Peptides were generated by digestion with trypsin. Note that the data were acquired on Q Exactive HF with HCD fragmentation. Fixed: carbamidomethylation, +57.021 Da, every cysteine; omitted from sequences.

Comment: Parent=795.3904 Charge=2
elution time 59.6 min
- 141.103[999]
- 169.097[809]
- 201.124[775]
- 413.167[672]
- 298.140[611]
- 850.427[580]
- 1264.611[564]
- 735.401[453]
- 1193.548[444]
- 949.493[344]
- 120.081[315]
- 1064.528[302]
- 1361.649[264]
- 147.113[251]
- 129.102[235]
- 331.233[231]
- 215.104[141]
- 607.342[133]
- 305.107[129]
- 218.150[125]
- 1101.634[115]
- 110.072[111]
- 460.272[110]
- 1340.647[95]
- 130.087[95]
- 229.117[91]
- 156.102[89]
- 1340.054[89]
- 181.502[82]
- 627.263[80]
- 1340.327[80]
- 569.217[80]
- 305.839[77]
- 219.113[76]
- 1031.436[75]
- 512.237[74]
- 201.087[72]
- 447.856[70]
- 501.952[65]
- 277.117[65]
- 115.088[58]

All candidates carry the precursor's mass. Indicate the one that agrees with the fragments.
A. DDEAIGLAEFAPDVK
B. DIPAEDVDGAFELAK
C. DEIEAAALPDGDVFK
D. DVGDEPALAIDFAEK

DIPAEDVDGAFELAK, choice B.

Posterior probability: 99%
Fragment ions: 141.103 -> internal PA-28, 169.097 -> internal PA, 201.124 -> a2, 413.167 -> internal PAED, 298.140 -> internal PAE, 850.427 -> y8, 1264.611 -> y12, 735.401 -> y7, 1193.548 -> y11, 949.493 -> y9, 120.081 -> imm F, 1064.528 -> y10, 1361.649 -> y13, 147.113 -> y1, 129.102 -> y1-18, 331.233 -> y3, 215.104 -> internal DV, 607.342 -> y5, 218.150 -> y2, 460.272 -> y4, 130.087 -> y1-17, 229.117 -> b2, 627.263 -> internal PAEDVD, 219.113 -> internal AF, 201.087 -> internal AE, 277.117 -> internal FE